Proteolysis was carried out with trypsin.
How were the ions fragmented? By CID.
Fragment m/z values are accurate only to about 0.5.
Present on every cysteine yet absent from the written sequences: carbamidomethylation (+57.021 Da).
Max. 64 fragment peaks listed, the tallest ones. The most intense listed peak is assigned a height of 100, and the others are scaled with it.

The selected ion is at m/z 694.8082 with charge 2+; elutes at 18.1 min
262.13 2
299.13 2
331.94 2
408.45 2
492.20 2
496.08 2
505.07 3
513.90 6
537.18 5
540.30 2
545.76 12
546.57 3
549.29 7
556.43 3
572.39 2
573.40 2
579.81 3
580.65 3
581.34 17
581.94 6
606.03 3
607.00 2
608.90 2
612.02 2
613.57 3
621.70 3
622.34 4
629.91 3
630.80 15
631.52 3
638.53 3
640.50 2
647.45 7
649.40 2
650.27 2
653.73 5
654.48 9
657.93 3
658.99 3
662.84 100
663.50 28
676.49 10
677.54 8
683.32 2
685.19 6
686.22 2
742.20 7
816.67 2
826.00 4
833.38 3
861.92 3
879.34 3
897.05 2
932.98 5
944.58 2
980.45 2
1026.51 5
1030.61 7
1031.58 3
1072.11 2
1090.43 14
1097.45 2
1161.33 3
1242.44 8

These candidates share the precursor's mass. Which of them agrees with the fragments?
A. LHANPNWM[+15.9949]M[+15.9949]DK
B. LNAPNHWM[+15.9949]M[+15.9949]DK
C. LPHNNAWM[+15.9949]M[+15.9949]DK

Option B, LNAPNHWM[+15.9949]M[+15.9949]DK. Count the b and y ions that match: 9 for A, 15 for B and 9 for C.

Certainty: firm, 99%
Annotation: 581.34 is y9++ | 1090.43 is y8 | 545.76 is y8++ | 1242.44 is b10 | 742.20 is y5 | 647.45 is b6 | 879.34 is y6 | 1161.33 is y9 | 833.38 is b7 | 980.45 is b8 | 492.20 is b5-H2O | 262.13 is y2 | 299.13 is b3